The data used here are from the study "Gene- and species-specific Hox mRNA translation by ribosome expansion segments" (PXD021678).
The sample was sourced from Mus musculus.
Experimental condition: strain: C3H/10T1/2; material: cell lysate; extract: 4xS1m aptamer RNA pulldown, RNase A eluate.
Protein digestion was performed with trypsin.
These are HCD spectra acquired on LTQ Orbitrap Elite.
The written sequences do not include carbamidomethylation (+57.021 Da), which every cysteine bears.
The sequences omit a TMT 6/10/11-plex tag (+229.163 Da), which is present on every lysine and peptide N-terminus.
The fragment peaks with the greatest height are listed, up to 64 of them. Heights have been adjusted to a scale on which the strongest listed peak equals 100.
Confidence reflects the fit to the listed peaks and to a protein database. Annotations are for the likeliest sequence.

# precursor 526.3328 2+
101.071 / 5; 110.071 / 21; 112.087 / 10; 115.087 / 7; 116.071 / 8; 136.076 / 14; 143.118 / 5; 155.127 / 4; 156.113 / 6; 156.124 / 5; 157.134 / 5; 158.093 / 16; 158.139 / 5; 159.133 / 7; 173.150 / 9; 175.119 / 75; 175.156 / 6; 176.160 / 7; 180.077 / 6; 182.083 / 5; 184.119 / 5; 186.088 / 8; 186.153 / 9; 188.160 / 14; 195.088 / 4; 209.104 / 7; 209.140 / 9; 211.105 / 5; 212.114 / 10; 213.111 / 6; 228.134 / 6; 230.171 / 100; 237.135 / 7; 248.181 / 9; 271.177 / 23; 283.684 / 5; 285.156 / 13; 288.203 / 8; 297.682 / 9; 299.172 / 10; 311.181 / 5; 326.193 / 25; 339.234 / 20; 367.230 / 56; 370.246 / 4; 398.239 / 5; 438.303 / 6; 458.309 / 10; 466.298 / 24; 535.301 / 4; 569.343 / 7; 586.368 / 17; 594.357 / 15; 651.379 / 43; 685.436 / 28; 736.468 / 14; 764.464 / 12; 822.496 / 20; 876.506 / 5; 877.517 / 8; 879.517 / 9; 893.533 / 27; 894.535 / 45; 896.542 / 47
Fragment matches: [(175.12, "y1 +R"), (288.20, "y2 +L"), (458.31, "y4 +GI"), (586.37, "y5 +Q"), (685.44, "y6 +V"), (367.23, "b1 +H"), (466.30, "b2 +V"), (594.36, "b3 +Q"), (651.38, "b4 +G"), (326.19, "b4^2+"), (764.46, "b5 +I"), (158.09, "y1-NH3"), (271.18, "y2-NH3"), (569.34, "y5-NH3"), (339.23, "a1"), (438.30, "a2"), (736.47, "a5"), (186.09, "int(QG)"), (228.13, "int(VQ)"), (285.16, "int(VQG)"), (299.17, "int(QGI)"), (398.24, "int(VQGI)"), (101.07, "imm(Q)"), (110.07, "imm(H)"), (112.09, "imm(R-NH3)"), (230.17, "whole tag")]
Putative IDs: {"HVQGILR": "99%"}
PTMs: only the fixed ones
Molecular formula: C44[13C]4H83N14[15N]O11
Theoretical neutral mass: 1050.6501 Da
Intensity explained: 61%
From protein: Small nuclear ribonucleoprotein G (Snrpg, P62309)
Location: 26-32
Taxon: Mus musculus
Residues whose order the peaks leave open: none